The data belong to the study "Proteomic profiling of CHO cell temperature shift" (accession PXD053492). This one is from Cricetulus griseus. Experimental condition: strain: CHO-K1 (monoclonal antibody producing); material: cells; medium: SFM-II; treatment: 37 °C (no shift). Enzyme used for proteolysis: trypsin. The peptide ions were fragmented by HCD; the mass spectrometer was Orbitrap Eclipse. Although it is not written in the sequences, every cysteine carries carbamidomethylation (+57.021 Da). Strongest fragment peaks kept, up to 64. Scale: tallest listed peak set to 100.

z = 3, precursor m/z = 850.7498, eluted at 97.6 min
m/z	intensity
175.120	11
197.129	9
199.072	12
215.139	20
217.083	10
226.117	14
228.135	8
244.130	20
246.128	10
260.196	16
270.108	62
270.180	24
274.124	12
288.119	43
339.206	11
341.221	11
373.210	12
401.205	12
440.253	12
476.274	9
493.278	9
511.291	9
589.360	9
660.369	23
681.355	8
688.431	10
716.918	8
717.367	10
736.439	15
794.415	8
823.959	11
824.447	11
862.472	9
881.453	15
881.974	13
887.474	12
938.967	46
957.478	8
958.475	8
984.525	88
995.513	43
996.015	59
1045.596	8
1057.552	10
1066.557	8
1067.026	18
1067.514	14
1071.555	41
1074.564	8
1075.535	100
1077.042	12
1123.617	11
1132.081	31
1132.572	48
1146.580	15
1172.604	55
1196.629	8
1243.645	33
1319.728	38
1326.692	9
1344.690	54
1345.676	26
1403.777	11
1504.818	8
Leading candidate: ASEICLDDAATTEKELDTVEVLK
Certainty: 99%
Explained intensity: 41%
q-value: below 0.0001
Protein's organism: Cricetulus griseus
Labelled peaks: y2+ +LK at 260.196 | y6+ at 688.431 | y9+ +ELD at 1045.596 | y12+ +TEK at 1403.777 | y13+ +T at 1504.818 | y15++ +AA at 823.959 | y16++ +D at 881.453 | y17++ +D at 938.967 | y18++ +L at 995.513 | y19++ +C at 1075.535 | y20++ +I at 1132.081 | b3+ +ASE at 288.119 | b4+ +I at 401.205 | y19-NH3++ at 1067.026 | b3-H2O+ at 270.108 | a4+ at 373.210 | y18++ isotope at 996.015 | y20++ isotope at 1132.572
Probably co-isolated: AATITATSPGALWGLDR/2 at m/z 850.95, with y1+ at 175.120 | b3+ at 244.130 | y8+ at 887.474 | y9+ at 984.525 | y11+ at 1172.604 | y12+ at 1243.645 | y13+ at 1344.690